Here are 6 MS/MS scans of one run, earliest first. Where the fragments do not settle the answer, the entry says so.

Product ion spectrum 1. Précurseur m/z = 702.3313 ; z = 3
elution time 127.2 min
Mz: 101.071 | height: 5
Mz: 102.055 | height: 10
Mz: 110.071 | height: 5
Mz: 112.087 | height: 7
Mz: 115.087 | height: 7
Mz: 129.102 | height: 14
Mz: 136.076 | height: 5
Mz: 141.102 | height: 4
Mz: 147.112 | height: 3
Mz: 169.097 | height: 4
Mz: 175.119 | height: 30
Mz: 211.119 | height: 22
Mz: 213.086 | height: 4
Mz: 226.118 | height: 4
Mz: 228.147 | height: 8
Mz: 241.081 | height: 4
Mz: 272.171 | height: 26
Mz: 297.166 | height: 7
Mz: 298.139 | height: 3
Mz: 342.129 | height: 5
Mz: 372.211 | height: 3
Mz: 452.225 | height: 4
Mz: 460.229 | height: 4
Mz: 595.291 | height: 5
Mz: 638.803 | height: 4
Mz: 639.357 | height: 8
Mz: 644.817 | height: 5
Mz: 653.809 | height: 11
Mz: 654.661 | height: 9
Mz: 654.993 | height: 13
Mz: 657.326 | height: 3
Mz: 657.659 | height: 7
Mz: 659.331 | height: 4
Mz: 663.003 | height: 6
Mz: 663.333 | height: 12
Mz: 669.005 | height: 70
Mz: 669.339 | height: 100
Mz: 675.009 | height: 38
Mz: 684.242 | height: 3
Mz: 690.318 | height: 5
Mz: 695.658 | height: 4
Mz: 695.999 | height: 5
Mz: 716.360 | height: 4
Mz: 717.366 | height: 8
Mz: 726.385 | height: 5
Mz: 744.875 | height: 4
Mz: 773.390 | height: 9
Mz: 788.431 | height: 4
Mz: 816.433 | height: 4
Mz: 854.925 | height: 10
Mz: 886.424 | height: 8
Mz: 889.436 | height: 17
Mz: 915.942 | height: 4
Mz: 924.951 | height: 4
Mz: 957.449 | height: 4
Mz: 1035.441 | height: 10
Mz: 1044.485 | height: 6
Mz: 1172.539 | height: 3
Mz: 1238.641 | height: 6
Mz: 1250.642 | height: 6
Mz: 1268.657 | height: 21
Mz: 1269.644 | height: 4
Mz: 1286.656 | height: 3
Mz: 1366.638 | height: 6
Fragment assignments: y1 175.119 | y6++ 372.211 | y7++ 452.225 | y10++ 595.291 | y11++ 644.817 | y13++ 744.875 | y14++ 773.390 | y15++ 854.925 | b2 228.147 | y5-NH3 639.357 | y6-NH3 726.385 | y7-NH3 886.424 | y8-NH3 957.449 | y9-NH3 1044.485 | y10-NH3 1172.539 | y16-H3PO4++ 889.436 | b2-NH3 211.119 | b3-H3PO4 297.166 | b4-H3PO4 460.229 | b6-H2O 684.242 | b7-H3PO4 717.366 | b8-H3PO4 816.433 | b17-H3PO4++ 915.942 | precursor-H3PO4+++ 669.005 | precursor-H2O+++ 695.658 | precursor-NH3+++ 695.999 | imm. Q 101.071 | imm. E 102.055 | imm. R-NH3 112.087 | imm. Y 136.076 | precursor-H3PO4+++ iso1 669.339
Peptide call: ARS[+79.9663]YGSLVQSAC[+57.0215]SPVRER selected as M+2, probability 99%
Bond coverage: 9 of 17; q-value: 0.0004

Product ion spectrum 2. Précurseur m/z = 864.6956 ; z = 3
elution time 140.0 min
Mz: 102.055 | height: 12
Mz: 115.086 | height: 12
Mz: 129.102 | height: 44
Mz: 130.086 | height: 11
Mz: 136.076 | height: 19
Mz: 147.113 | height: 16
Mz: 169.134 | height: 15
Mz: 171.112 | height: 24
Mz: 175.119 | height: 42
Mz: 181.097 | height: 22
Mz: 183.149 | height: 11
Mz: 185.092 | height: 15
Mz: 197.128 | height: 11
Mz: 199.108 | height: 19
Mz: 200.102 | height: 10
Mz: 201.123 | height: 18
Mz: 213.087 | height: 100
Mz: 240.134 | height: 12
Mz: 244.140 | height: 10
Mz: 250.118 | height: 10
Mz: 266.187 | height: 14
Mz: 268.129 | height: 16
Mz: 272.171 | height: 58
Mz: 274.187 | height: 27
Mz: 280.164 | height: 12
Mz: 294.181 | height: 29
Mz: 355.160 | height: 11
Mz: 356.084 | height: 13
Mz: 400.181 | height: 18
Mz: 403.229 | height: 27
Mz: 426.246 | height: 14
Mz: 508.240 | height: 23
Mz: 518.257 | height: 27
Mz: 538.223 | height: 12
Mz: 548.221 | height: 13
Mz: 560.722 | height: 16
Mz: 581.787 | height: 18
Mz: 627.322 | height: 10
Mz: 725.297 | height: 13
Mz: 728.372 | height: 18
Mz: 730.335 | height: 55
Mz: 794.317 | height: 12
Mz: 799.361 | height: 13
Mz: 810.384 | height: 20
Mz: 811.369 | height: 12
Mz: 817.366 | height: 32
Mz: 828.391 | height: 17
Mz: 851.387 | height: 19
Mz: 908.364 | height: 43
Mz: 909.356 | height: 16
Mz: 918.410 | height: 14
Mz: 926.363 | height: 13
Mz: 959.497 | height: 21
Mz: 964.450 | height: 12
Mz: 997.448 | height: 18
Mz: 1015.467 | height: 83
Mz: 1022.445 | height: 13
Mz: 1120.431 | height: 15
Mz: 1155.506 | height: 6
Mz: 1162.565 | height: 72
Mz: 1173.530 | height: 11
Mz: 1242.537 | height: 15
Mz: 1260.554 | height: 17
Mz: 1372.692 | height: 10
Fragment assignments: y1 175.119 | y2 274.187 | y3 403.229 | y4 518.257 | y6 730.335 | y7 817.366 | y8 918.410 | y9 1015.467 | y9++ 508.240 | y11 1173.530 | b2 244.140 | b6 725.297 | y7-H2O 799.361 | y7-H2O++ 400.181 | y9-H2O 997.448 | b4-H3PO4 426.246 | b6-H3PO4 627.322 | b7-H3PO4 794.317 | b8-H3PO4 908.364 | b10-H3PO4 1120.431 | b10-H3PO4++ 560.722 | TP-CO internal 171.112 | TP-H2O internal 181.097 | SP internal 185.092 | TP internal 199.108 | LS internal 201.123 | PD internal 213.087 | imm. E 102.055
Peptide call: SRS[+79.9663]LSNS[+79.9663]NPDISGTPTSPDDEVR selected as M+1, probability 70%; alternatively SRSLS[+79.9663]NS[+79.9663]NPDISGTPTSPDDEVR selected as M+1, probability 15%; alternatively S[+79.9663]RSLSNS[+79.9663]NPDISGTPTSPDDEVR selected as M+1, probability 5%; alternatively SRS[+79.9663]LSNSNPDIS[+79.9663]GTPTSPDDEVR selected as M+1, probability 5%
These differ only in where the modification sits.

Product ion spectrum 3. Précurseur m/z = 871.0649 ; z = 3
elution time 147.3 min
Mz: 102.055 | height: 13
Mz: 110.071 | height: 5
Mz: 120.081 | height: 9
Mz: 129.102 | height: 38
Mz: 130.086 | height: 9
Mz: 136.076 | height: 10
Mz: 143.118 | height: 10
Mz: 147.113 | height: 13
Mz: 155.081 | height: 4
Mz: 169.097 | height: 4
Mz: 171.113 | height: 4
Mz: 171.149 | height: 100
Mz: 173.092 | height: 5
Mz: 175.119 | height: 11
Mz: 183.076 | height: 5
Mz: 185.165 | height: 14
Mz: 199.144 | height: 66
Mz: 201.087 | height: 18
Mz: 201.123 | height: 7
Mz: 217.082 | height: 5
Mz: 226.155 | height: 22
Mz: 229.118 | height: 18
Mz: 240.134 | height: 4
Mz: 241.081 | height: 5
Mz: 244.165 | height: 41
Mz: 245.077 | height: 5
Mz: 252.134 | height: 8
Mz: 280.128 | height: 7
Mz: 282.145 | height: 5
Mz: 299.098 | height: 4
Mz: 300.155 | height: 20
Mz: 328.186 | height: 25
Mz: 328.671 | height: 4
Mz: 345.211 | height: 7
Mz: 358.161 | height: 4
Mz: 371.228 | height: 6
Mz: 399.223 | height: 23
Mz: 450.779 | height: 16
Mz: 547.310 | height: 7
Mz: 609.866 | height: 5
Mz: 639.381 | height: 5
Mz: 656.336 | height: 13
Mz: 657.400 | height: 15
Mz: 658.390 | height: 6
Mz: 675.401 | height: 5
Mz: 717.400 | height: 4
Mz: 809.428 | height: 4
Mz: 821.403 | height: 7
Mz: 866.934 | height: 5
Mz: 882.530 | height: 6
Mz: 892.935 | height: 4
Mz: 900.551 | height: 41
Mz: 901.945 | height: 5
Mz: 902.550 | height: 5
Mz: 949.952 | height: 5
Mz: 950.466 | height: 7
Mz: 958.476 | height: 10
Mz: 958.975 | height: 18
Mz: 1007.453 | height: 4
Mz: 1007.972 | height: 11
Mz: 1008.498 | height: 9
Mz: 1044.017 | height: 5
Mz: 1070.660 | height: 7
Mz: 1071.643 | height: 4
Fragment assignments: y1 147.113 | y2 244.165 | y3 345.211 | y5 547.310 | y6 675.401 | y8 900.551 | y8++ 450.779 | y10 1070.660 | y13++ 717.400 | b2 199.144 | b3 328.186 | b4 399.223 | y1-H2O 129.102 | y1-NH3 130.086 | y2-H2O 226.155 | y8-H2O 882.530 | y15-H3PO4++ 809.428 | y16-H3PO4++ 866.934 | y18-H3PO4++ 1007.453 | a2 171.149 | a4 371.228 | AV-CO internal 143.118 | AV internal 171.113 | EA-CO internal 173.092 | EA-H2O internal 183.076 | EA internal 201.087 | VE-CO internal 201.123 | SE internal 217.082 | VE internal 229.118 | VEA-H2O internal 282.145 | VEA internal 300.155 | imm. E 102.055 | imm. F 120.081
Peptide call: VVEAVNS[+79.9663]DS[+79.9663]DSEFGIPKKTTTPK selected as M+2, probability 85%; alternatively VVEAVNS[+79.9663]DSDS[+79.9663]EFGIPKKTTTPK selected as M+2, probability 10%
These differ only in where the modification sits.
Bond coverage: 11 of 22; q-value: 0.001

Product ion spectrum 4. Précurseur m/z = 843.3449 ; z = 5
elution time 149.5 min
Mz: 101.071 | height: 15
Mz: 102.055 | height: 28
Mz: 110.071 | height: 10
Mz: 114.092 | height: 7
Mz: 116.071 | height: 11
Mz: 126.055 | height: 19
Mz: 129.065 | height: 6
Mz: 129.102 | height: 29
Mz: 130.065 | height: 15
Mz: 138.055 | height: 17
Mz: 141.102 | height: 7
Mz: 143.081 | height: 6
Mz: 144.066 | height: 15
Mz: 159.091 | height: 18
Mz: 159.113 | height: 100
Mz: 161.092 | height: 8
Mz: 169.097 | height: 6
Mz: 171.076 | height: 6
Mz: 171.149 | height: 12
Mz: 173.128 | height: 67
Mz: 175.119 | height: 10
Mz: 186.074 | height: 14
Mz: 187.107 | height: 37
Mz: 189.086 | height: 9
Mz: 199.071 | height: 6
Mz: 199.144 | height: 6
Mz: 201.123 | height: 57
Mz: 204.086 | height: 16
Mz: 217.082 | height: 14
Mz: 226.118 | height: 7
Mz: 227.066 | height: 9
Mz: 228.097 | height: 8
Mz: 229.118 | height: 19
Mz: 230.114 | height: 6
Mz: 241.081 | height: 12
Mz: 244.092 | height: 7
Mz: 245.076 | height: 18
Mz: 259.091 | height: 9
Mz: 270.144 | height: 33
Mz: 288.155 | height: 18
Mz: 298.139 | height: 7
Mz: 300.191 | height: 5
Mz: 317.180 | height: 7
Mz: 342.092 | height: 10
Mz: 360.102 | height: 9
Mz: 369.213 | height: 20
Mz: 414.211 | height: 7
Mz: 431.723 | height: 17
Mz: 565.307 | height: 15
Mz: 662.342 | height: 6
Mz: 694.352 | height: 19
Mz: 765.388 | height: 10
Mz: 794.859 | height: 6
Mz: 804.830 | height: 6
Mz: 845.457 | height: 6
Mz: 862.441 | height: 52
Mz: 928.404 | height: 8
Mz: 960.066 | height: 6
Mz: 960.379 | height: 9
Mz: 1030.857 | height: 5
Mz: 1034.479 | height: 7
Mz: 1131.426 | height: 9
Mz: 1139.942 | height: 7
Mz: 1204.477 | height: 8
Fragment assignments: y1 175.119 | y4 565.307 | y5 694.352 | y6 765.388 | y7 862.441 | y7++ 431.723 | y9 1034.479 | y25+++ 960.066 | b2 187.107 | b3 288.155 | b2-H2O 169.097 | b3-H2O 270.144 | b4-H2O 369.213 | a2 159.113 | PAE internal 298.139 | VTV internal 300.191 | EDD-H2O internal 342.092 | EDD internal 360.102 | imm. E 102.055 | imm. H 110.071
Peptide call: SVTVVEDDEDEDGDDLLHHHHGSHC[+57.0215]SSS[+79.9663]GDPAEYNLR selected as M+2, probability 30%; alternatively SVTVVEDDEDEDGDDLLHHHHGSHC[+57.0215]SS[+79.9663]SGDPAEYNLR selected as M+2, probability 25%; alternatively SVTVVEDDEDEDGDDLLHHHHGSHC[+57.0215]S[+79.9663]SSGDPAEYNLR selected as M+2, probability 20%; alternatively SVTVVEDDEDEDGDDLLHHHHGS[+79.9663]HC[+57.0215]SSSGDPAEYNLR selected as M+2, probability 10%
These differ only in where the modification sits.

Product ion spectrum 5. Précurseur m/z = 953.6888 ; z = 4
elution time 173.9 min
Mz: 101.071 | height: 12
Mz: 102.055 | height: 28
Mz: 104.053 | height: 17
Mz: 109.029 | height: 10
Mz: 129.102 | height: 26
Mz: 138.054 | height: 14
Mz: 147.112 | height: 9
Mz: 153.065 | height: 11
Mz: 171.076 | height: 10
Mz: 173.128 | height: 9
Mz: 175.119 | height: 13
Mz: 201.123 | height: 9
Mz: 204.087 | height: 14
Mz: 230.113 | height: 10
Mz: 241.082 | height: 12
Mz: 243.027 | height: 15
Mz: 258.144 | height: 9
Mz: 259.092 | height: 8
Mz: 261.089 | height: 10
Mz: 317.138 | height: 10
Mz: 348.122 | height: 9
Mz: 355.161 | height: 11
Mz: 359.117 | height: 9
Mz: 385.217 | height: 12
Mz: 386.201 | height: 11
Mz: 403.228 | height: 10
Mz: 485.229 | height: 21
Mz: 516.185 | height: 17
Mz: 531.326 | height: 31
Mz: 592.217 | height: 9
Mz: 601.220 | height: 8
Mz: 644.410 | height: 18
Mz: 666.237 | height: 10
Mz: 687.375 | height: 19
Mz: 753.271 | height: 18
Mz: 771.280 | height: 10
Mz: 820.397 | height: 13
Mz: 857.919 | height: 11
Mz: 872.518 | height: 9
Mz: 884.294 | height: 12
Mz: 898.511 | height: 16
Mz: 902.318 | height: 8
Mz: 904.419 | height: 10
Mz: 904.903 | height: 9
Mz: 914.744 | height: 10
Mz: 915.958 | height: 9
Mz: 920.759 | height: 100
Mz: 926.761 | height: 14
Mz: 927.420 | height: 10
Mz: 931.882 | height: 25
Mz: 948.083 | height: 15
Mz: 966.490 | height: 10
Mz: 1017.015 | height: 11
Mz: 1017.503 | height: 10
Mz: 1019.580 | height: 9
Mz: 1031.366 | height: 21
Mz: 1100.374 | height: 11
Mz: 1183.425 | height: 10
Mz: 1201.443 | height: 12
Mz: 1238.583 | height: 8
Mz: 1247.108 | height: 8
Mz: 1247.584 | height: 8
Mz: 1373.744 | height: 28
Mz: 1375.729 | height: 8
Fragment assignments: y1 147.112 | y3 403.228 | y4 531.326 | y5 644.410 | y7 872.518 | y8 1019.580 | y11 1373.744 | y11++ 687.375 | y15++ 915.958 | y16++ 966.490 | y17++ 1017.015 | y22++ 1247.108 | b2 317.138 | b6 771.280 | b7 902.318 | b8 1031.366 | b8++ 516.185 | y1-H2O 129.102 | y2-NH3 258.144 | y3-H2O 385.217 | y3-NH3 386.201 | y14-NH3++ 857.919 | y22-NH3++ 1238.583 | b4-H3PO4 485.229 | b5-H2O 666.237 | b6-H2O 753.271 | b9-H2O 1100.374 | b10-H2O 1201.443 | b10-H2O++ 601.220 | b17-NH3++ 931.882 | VT-CO internal 173.128 | VT internal 201.123 | TQ internal 230.113 | ME internal 261.089 | SME internal 348.122 | PEQ internal 355.161 | QDD internal 359.117 | imm. Q 101.071 | imm. E 102.055 | imm. M 104.053
Peptide call: RC[+57.0215]S[+79.9663]VTSMESTVSSGTQTTVQDDPEQFEVIKQQK selected as M+1, probability 98%
Bond coverage: 15 of 32; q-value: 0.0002

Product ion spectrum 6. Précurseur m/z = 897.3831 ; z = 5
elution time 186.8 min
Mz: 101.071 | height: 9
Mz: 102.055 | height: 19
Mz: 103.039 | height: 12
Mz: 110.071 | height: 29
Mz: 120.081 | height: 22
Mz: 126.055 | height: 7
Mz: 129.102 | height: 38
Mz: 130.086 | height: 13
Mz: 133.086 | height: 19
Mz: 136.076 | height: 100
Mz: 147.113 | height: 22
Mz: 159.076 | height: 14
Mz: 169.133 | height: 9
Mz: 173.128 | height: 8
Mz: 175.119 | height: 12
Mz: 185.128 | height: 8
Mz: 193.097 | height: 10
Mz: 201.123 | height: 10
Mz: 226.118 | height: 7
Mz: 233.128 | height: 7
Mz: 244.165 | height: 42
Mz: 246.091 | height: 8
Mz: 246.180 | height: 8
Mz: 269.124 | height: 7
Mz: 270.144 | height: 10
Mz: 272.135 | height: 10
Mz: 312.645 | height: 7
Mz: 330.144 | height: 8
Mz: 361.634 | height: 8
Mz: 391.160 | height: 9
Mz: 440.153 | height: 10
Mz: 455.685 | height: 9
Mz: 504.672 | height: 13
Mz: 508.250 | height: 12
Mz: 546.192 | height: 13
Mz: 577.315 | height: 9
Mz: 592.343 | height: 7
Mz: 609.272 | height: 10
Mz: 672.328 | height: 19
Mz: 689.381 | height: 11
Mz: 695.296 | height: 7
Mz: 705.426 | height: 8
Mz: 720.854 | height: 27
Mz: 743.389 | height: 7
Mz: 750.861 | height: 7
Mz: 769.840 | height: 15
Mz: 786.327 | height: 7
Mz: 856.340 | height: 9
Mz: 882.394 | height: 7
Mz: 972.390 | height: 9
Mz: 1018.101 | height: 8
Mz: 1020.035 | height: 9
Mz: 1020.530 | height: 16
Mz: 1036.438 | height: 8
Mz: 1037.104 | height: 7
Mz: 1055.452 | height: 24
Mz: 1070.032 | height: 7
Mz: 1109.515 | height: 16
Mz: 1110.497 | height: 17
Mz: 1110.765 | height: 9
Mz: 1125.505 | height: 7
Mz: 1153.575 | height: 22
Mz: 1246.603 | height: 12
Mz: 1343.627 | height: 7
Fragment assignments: y1 147.113 | y5 592.343 | y6 705.426 | y9 1109.515 | b2 272.135 | b7++ 440.153 | b8++ 504.672 | y1-H2O 129.102 | y1-NH3 130.086 | b7-H3PO4++ 391.160 | b8-H3PO4++ 455.685 | b9-H2O++ 546.192 | b13-H3PO4++ 695.296 | imm. Q 101.071 | imm. E 102.055 | imm. H 110.071 | imm. F 120.081 | imm. Y 136.076
Peptide call: RDSSS[+79.9663]HEETPGSHPLYGHGEC[+57.0215]KWPGC[+57.0215]ETLC[+57.0215]EDLGQFIK selected as M+2, probability 20%; alternatively RDS[+79.9663]SSHEETPGSHPLYGHGEC[+57.0215]KWPGC[+57.0215]ETLC[+57.0215]EDLGQFIK selected as M+2, probability 20%; alternatively RDSS[+79.9663]SHEETPGSHPLYGHGEC[+57.0215]KWPGC[+57.0215]ETLC[+57.0215]EDLGQFIK selected as M+2, probability 20%
These differ only in where the modification sits.

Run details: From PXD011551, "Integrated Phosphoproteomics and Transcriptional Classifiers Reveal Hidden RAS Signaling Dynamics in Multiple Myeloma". Taxon: Homo sapiens. Cells lysed in guanidine HCl, trypsin digested, desalted on C18, phosphopeptides enriched by Fe3+-IMAC; nanoLC 3.5 h gradient on C18, Q Exactive Plus, data-dependent HCD, label-free. Conditions of this sample: health: multiple myeloma; strain: AMO-1; extract: phosphopeptide enrichment (Fe3+-IMAC). Enzyme used for proteolysis: trypsin. Fragmentation was carried out by HCD, with Q Exactive Plus as the instrument.